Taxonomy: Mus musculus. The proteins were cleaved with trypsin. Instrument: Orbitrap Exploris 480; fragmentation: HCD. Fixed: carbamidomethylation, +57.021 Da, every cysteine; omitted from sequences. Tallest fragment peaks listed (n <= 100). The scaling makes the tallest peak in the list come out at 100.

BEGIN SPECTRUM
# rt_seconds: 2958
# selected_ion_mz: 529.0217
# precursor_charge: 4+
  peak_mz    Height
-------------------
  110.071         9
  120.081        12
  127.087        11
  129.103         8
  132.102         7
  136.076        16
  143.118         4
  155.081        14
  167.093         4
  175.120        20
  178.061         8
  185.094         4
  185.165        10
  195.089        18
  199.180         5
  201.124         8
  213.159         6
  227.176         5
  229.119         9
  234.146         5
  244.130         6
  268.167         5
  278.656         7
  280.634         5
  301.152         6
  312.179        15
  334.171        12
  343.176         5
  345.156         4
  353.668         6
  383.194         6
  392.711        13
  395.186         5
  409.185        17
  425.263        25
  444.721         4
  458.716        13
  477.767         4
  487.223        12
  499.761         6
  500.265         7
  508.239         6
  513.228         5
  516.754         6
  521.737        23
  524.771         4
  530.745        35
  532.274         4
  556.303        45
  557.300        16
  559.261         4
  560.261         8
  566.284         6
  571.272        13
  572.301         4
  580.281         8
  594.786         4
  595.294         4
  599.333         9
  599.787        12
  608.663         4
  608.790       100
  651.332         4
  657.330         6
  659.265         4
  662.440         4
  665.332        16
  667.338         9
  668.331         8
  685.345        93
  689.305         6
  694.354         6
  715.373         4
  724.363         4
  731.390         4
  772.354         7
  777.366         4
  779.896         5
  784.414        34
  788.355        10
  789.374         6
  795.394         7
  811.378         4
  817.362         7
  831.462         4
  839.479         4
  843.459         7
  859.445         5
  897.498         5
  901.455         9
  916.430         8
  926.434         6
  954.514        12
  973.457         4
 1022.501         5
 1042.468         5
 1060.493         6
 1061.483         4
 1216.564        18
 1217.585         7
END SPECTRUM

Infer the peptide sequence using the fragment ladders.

Converting the precursor at m/z 529.0217 (4+) to neutral mass gives 2112.058 Da.

In the y series, reading runs from the C-terminus and begins at water plus a proton (19.018):
y1 175.120: +156.102 = R
y2 312.179: +137.059 = H
y3 425.263: +113.084 = L/I
y4 556.303: +131.040 = M
y5 685.345: +129.042 = E
y6 784.414: +99.069 = V
y7 897.498: +113.084 = L/I
y8 954.514: +57.016 = G
Taking the last y ion from MH+ leaves 1158.55 = residues not identified by this step

b series, N-terminal residue first, counted from a proton (1.007):
b2 195.089: +194.082 = maybe G + H; order not shown
b? 560.261: +365.172 = residues not identified by this step
b? 689.305: +129.044 = E
b? 817.362: +128.057 = Q
b? 916.430: +99.068 = V
b? 973.457: +57.027 = G
b? 1060.493: +87.036 = S
b? 1216.564: +156.071 = maybe G + V; order not shown

The complement of y 954.514 lies 99.07 from b 1060.493: V

Combined: [194.082][365.172]EQVGSVGLVEMLHR. These steps give only the mass of each gap. Leu and Ile weigh the same, so both are written L.

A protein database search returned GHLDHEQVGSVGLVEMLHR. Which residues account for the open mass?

The gap of 194.082 is GH, calculated 194.080.
The gap of 365.172 is LDH, calculated 365.170.
Total: 2112.053 Da calculated, 2112.058 Da from the precursor.

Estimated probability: 99%
Interpreted peaks: 110.071 (imm H) | 167.093 (a(2)) | 175.120 (y(1)) | 185.165 (int LV-28) | 195.089 (b(2)) | 213.159 (int LV) | 229.119 (y(5)^3) | 244.130 (int VGS) | 278.656 (y(4)^2) | 280.634 (b(5)^2) | 301.152 (int GSVG) | 312.179 (y(2)) | 334.171 (y(5)-18^2) | 343.176 (y(5)^2) | 345.156 (b(6)^2) | 392.711 (y(6)^2) | 409.185 (b(7)^2) | 425.263 (y(3)) | 458.716 (b(8)^2) | 477.767 (y(8)^2) | 487.223 (b(9)^2) | 521.737 (b(10)-18^2) | 524.771 (parent-17^4) | 530.745 (b(10)^2) | 556.303 (y(4)) | 560.261 (b(5)) | 571.272 (b(11)-18^2) | 580.281 (b(11)^2) | 599.333 (y(11)^2) | 599.787 (b(12)-18^2) | 608.790 (b(12)^2) | 665.332 (b(13)^2) | 667.338 (y(5)-18) | 668.331 (y(5)-17) | 685.345 (y(5)) | 689.305 (b(6)) | 784.414 (y(6)) | 817.362 (b(7)) | 897.498 (y(7)) | 901.455 (b(17)^2) | 916.430 (b(8)) | 954.514 (y(8)) | 973.457 (b(9)) | 1042.468 (b(10)-18) | 1060.493 (b(10)) | 1216.564 (b(12))